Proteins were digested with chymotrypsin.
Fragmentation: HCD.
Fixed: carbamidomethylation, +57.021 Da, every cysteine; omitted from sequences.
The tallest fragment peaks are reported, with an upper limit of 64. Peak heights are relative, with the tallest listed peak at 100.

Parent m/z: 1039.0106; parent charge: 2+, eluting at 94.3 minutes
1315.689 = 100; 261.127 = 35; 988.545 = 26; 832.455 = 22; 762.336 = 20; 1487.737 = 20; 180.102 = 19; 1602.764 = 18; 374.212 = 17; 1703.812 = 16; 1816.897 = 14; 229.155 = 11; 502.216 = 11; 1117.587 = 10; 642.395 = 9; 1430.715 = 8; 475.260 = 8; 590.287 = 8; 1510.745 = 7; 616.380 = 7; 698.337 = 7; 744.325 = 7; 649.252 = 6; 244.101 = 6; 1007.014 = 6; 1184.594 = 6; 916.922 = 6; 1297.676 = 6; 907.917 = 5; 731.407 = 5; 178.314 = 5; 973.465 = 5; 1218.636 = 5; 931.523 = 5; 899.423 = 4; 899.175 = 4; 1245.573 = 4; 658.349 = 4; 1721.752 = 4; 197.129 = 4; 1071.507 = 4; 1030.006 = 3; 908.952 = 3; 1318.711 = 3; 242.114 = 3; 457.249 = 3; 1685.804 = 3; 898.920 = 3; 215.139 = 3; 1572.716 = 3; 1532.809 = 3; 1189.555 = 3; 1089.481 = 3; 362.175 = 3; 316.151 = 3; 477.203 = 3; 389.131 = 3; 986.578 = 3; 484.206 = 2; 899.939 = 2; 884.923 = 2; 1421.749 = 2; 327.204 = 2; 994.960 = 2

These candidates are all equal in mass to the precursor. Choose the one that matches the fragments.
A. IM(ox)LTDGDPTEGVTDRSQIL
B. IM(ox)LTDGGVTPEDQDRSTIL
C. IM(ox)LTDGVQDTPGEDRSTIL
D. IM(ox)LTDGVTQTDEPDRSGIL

A, sequence IM(ox)LTDGDPTEGVTDRSQIL. Per candidate, the matched b and y ions number 24 for A, 14 for B, 12 for C and 12 for D.

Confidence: 99%
Peaks accounted for: 197.129: b2-CH4SO, 215.139: int(LT), 261.127: b2, 316.151: int(VTD), 362.175: int(M(ox)LT), 374.212: b3, 389.131: int(TDGD), 457.249: b4-H2O, 475.260: b4, 477.203: int(M(ox)LTD), 590.287: b5, 616.380: y5, 658.349: y12²⁺, 698.337: b7-CH4SO, 731.407: y6, 744.325: b7-H2O, 762.336: b7, 832.455: y7, 899.939: y17-H2O²⁺, 907.917: b17-H2O²⁺, 908.952: y17²⁺, 916.922: b17²⁺, 931.523: y8, 973.465: b18²⁺, 988.545: y9, 1007.014: precursor-CH4SO²⁺, 1030.006: precursor-H2O²⁺, 1089.481: b10, 1117.587: y10, 1218.636: y11, 1245.573: b12, 1297.676: y12-H2O, 1315.689: y12, 1430.715: y13, 1487.737: y14, 1602.764: y15, 1685.804: y16-H2O, 1703.812: y16, 1816.897: y17